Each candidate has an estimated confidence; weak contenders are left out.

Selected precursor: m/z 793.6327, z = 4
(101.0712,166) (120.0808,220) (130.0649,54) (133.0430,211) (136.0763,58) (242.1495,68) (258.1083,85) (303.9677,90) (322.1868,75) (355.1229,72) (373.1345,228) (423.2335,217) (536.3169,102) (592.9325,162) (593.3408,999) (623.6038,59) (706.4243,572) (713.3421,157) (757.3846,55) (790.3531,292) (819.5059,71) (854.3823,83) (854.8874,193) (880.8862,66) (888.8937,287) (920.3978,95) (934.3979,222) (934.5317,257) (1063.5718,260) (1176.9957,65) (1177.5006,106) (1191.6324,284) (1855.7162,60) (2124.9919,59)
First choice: TPSQEGLPLEHM[Oxidation]AGDQC[Carbamidomethyl]IQEDLLGLTFR [0.90]
Chemical formula: C135H215N37O47S2 | Calculated mass: 3170.5012 Da | Error: +0.1 ppm | Source protein: tRNA (uracil-5-)-methyltransferase homolog A (Trmt2a, Q8BNV1) | Protein positions: 366-393 | Taxon: Mus musculus | Measured neutral mass: 3170.502 Da | Order not shown by the fragments: T1-L7, P8-D15, F27-R28
Fragment annotation:
(101.0712,166) [Imm-Q] (120.0808,220) [Imm-F] (130.0649,54) [none] (133.0430,211) [Imm-C(cam)] (136.0763,58) [none] (242.1495,68) [int. IQ] (258.1083,85) [int. QE] (303.9677,90) [none] (322.1868,75) [y2] (355.1229,72) [int. QED-H2O] (373.1345,228) [int. QED] (423.2335,217) [y3] (536.3169,102) [y4] (592.9325,162) [none] (593.3408,999) [y5] (623.6038,59) [none] (706.4243,572) [y6] (713.3421,157) [b7] (757.3846,55) [none] (790.3531,292) [b15++] (819.5059,71) [y7] (854.3823,83) [b16++] (854.8874,193) [none] (880.8862,66) [none] (888.8937,287) [none] (920.3978,95) [none] (934.3979,222) [b17++] (934.5317,257) [y8] (1063.5718,260) [y9] (1176.9957,65) [b21++] (1177.5006,106) [b21++ iso1] (1191.6324,284) [y10] (1855.7162,60) [none] (2124.9919,59) [none]

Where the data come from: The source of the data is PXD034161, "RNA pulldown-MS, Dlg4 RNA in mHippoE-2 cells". Organism of origin: Mus musculus. Sample conditions: strain: mHippoE-2; material: hippocampal cell line lysate; extract: RNA pulldown, streptavidin-agarose, biotin elution. Proteolysis: trypsin. Data acquired on Q Exactive HF.